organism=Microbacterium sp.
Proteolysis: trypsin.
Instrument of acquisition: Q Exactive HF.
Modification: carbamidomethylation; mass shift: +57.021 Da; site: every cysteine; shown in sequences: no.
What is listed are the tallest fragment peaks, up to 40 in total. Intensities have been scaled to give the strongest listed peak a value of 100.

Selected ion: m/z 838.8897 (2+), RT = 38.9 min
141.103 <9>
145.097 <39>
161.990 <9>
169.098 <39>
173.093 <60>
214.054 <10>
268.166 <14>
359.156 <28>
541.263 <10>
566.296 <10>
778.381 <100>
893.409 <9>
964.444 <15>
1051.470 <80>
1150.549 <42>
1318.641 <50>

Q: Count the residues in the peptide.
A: Peptide length = 16 residues.

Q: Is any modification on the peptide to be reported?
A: None.

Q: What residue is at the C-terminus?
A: Arginine, written R.

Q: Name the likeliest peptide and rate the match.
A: TAADPAVSADPDVEYR (confidence 99%)

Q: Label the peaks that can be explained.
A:
y4+: 566.296
y6+: 778.381
y7+: 893.409
y8+: 964.444
y9+: 1051.470
y10+: 1150.549
y12+: 1318.641
b2+: 173.093
b4+: 359.156
a2+: 145.097
int(PA-CO): 141.103
int(PA): 169.098
int(PAV): 268.166
int(PAVSAD): 541.263

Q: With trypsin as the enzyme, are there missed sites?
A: No site was missed.

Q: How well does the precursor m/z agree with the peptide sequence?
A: The mass error is -2.4 ppm, as the calculated m/z is 838.8917.